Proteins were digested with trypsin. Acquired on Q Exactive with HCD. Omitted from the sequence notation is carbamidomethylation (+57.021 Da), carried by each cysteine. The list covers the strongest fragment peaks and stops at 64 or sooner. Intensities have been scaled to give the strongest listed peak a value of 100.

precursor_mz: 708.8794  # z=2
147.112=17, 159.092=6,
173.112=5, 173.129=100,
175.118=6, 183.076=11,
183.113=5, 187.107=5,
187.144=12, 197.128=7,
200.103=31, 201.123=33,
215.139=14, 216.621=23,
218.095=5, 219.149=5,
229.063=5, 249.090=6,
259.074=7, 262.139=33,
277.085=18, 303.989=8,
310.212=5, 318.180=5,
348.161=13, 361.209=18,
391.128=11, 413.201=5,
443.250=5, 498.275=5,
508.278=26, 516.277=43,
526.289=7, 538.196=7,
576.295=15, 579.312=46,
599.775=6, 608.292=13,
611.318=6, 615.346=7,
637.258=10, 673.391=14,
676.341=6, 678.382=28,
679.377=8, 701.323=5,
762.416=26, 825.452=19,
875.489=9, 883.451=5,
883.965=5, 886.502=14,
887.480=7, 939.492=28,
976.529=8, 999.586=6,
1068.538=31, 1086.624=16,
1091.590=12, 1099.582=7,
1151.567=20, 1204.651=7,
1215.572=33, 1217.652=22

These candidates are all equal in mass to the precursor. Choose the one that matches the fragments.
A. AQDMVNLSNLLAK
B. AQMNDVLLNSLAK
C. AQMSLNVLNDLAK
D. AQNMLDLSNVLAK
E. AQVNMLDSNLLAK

The answer is C, AQMSLNVLNDLAK. How many b and y ions match? 3 for A, 4 for B, 7 for C, 3 for D and 3 for E.

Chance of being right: 99%
Fragment matches:
m/z 147.112: y1
m/z 673.391: y6
m/z 886.502: y8
m/z 999.586: y9
m/z 1086.624: y10
m/z 1217.652: y11
m/z 200.103: b2
m/z 201.123: y2-NH3
m/z 183.076: b2-NH3
Probably co-isolated: TVM[+15.9949]ENFVAFVDK, charge 2, m/z 708.35; its peaks: y2 262.139, b3 348.161, y3 361.209, y4 508.278, y5 579.312, y6 678.382, y7 825.452, y8 939.492, y9 1068.538, y10 1215.572